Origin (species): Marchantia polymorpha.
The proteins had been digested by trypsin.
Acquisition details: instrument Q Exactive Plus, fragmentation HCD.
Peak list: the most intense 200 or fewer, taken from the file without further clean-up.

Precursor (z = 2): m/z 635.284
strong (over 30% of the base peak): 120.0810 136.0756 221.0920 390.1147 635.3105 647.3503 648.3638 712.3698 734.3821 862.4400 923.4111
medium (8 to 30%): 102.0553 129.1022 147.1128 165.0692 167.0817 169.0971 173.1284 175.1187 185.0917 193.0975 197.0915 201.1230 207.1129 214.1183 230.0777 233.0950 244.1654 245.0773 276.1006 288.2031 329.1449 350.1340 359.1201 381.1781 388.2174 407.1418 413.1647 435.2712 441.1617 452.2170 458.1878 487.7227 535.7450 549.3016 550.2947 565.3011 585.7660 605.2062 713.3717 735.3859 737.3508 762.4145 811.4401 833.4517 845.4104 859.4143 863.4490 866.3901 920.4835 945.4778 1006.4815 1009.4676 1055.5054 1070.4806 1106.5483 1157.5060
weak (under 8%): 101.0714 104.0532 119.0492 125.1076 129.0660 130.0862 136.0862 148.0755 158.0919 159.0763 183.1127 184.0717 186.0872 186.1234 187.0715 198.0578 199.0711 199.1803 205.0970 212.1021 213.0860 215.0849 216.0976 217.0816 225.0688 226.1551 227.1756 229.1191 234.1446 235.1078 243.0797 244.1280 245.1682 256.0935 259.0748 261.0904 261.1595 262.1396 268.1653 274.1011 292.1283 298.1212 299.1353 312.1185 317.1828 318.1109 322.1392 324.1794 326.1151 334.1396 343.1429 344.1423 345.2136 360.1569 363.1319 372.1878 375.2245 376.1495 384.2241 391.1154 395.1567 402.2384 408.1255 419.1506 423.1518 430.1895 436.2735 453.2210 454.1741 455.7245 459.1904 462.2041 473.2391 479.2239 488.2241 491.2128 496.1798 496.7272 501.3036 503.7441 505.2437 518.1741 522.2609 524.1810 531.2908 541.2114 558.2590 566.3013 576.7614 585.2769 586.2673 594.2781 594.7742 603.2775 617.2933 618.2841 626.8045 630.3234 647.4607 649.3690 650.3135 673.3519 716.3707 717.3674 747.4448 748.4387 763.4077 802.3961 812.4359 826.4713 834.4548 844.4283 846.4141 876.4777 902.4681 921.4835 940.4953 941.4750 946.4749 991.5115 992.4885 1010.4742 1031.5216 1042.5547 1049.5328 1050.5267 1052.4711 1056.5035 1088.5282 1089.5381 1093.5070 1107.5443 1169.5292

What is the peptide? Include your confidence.
1) EMM[Oxidation]QSPDFIR: 0.95

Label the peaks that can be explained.
- Imm-Q, 101.0714
- a1+, 102.0553
- Imm-M, 104.0532
- Imm-F, 120.0810
- y1-NH3+, 158.0919
- y1+, 175.1187
- a2+, 233.0950
- b2-H2O+, 243.0797
- b2+, 261.0904
- y2+, 288.2031
- y5++, 324.1794
- int(PDF), 360.1569
- int(M[Oxidation]QS), 363.1319
- b3-H2O+, 390.1147
- b3-H2O+ iso1, 391.1154
- int(MM[Oxidation]Q), 407.1418
- b3+, 408.1255
- y3+, 435.2712
- y3+ iso1, 436.2735
- y8-CH4SO++, 473.2391
- y8-NH3++, 496.7272
- y8++, 505.2437
- b4-H2O+, 518.1741
- y4+, 550.2947
- b5-H2O+, 605.2062
- y5-NH3+, 630.3234
- y5+, 647.3503
- y6-H2O+, 716.3707
- y6+, 734.3821
- y6+ iso1, 735.3859
- y7-H2O+, 844.4283
- y7-NH3+, 845.4104
- y7-NH3+ iso1, 846.4141
- y7+, 862.4400
- y7+ iso1, 863.4490
- y8-CH4SO+, 945.4778
- y8-CH4SO+ iso1, 946.4749
- y8+, 1009.4676
- y8+ iso1, 1010.4742
Probable co-eluting peptide: LSFGESQM[Oxidation]LDK/2 at m/z 635.80, with y1+ 147.1128, b2+ 201.1230, y2+ 262.1396, y3+ 375.2245, y4+ 522.2609, y5+ 650.3135, y6+ 737.3508, y7+ 866.3901, y8+ 923.4111, y9+ 1070.4806, y10+ 1157.5060